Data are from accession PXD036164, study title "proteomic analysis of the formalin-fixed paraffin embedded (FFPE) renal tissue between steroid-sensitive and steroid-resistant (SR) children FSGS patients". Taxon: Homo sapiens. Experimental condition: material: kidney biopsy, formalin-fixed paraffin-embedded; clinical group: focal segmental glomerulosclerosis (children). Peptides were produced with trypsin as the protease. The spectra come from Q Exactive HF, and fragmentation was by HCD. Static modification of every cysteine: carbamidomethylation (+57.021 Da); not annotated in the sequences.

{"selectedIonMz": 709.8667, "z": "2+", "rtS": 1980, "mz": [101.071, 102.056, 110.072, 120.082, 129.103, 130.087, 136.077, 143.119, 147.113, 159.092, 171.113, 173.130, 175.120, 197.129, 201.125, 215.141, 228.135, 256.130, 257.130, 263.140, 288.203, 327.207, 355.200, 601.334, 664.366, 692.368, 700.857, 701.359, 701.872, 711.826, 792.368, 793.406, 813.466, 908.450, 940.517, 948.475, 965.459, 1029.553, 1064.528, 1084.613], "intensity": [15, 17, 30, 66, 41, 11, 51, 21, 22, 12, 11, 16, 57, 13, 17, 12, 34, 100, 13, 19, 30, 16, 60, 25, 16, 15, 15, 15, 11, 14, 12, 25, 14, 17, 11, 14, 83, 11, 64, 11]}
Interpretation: [+27.9949]-NLVVGDETTSSLR
Probability correct: 85%
Next best: anything else - 15%
PTMs: formylation on the N-terminus; Error: +9.8 ppm; Matched intensity: 54%; Protein: Collagen alpha-1(XIV) chain (COL14A1, Q05707); Location: 740-752; Organism: Homo sapiens; Precursor neutral mass: 1417.719 Da
Fragment matches: imm. E = 102.056, internal SL-CO = 173.130, y1 = 175.120, internal SL = 201.125, a2 = 228.135, b2 = 256.130, y2 = 288.203, a3 = 327.207, b3 = 355.200, y6 = 664.366, precursor-H2O 2+ = 700.857, precursor-H2O 2+ isotope = 701.359, y7 = 793.406, y9 = 965.459, y10 = 1064.528